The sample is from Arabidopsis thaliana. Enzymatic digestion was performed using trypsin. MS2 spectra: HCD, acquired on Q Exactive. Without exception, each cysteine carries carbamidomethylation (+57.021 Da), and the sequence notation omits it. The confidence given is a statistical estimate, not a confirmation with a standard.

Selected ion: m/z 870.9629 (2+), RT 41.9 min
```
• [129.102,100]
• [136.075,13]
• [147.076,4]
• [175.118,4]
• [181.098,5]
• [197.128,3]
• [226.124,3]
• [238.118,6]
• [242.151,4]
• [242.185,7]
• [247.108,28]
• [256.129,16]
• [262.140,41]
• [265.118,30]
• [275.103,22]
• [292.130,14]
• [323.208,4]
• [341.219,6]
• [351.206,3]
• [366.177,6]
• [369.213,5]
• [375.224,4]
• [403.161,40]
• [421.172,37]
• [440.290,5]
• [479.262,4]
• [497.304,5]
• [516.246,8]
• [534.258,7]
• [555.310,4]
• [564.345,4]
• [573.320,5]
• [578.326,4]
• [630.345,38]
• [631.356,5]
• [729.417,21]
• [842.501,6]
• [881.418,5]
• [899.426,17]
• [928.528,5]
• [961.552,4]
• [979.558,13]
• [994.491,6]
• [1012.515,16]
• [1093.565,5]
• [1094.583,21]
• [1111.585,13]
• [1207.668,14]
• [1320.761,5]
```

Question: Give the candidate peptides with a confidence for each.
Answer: EYQIIDHLVGPTLKD
How sure: 99%

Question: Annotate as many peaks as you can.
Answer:
262.14  y2
403.16  b3-H2O
630.35  y6
421.17  b3
265.12  a2
275.10  b2-H2O
1094.58  y10
729.42  y7
899.43  b7
256.13  internal-GPT
1012.52  b8
292.13  internal-YQ
1207.67  y11
979.56  y9
136.08  imm Y
1111.59  b9
516.25  b4-H2O
534.26  b4
242.19  internal-LK
366.18  internal-IDH
842.50  y8
238.12  internal-GPT-H2O
994.49  b8-H2O
573.32  y5
1320.76  y12
440.29  internal-PTLK
1093.57  b9-H2O
881.42  b7-H2O
369.21  internal-GPTL
242.15  internal-QI
961.55  y9-H2O
479.26  internal-IIDH
375.22  y3
555.31  y5-H2O

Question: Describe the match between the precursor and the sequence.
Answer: The deviation from the calculated m/z of 870.9620 is +1.1 ppm.

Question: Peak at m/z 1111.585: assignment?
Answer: The signal at m/z 1111.585 is annotated b9: the first 9 residues (EYQIIDHLV), charge 1+.